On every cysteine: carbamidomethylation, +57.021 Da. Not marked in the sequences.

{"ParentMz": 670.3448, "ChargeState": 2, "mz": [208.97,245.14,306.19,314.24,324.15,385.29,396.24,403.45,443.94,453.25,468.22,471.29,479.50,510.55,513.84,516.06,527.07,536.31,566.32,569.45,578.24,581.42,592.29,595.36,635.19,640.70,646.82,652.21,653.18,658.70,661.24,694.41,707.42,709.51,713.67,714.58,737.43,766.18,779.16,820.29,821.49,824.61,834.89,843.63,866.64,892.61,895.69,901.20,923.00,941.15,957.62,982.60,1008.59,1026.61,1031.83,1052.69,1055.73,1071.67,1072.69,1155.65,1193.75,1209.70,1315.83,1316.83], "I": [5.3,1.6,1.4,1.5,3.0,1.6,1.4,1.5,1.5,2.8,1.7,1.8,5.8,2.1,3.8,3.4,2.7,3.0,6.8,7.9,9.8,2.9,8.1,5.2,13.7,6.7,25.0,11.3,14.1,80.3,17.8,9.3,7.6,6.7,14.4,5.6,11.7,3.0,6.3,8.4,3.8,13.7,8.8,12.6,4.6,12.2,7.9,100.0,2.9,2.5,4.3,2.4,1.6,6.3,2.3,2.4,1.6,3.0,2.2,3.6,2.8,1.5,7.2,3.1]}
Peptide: AIEMASPLGWHK [high, 99%]
Matched intensity: 19%
Source protein: Transketolase (tkt, P66962)
Location: 610-621
Species: Staphylococcus aureus
Specificity: one end was not made by the enzyme
What each peak is:
| m/z | ion |
|---|---|
| 453.25 | y3-17 |
| 513.84 | y9^2 |
| 578.24 | y10^2 |
| 635.19 | y11^2 |
| 640.70 | y5 |
| 661.24 | prec-18^2 |
| 737.43 | y6 |
| 824.61 | y7 |
| 895.69 | y8 |
| 1026.61 | y9 |
| 1155.65 | y10 |
| 1193.75 | b11 |

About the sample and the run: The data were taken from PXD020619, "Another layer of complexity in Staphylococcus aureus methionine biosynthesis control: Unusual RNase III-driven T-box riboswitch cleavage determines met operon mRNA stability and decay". The specimen is from Staphylococcus aureus subsp. aureus str. Newman. Sample details: strain: Newman; material: cells; medium: chemically defined medium without methionine; treatment: methionine addition after methionine deprivation; dose: 10 mM methionine. The digesting enzyme was trypsin. MS2 resolution: low (0.5 m/z tolerance).